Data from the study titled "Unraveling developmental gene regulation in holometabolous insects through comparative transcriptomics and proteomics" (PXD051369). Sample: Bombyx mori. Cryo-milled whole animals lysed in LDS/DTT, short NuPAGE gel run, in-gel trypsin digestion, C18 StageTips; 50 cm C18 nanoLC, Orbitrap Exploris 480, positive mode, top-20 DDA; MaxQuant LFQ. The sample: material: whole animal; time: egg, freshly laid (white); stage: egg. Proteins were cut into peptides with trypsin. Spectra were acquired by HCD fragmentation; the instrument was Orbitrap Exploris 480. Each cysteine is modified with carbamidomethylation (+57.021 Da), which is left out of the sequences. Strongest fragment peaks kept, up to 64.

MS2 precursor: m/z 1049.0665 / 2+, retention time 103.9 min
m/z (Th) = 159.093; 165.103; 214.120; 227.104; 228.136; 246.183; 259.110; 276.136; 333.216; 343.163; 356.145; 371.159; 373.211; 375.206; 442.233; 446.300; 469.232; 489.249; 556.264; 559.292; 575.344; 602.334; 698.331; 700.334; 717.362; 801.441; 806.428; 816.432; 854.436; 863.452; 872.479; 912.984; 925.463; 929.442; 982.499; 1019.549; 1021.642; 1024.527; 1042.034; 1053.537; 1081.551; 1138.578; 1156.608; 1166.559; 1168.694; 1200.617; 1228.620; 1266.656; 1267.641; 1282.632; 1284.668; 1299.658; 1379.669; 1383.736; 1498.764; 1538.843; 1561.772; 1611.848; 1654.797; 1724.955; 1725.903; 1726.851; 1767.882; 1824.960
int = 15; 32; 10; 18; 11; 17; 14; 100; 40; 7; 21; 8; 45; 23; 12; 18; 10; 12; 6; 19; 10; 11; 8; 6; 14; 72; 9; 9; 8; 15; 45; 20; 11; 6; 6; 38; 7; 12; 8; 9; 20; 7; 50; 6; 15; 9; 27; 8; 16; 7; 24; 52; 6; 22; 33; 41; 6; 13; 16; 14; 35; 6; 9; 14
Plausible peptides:
1) SLINRPALGVFPSADWPEK - 60%
What each peak is:
373.211 y3+
1538.843 b15+
559.292 y4+
1168.694 b11+
159.093 immonium W
929.442 y8+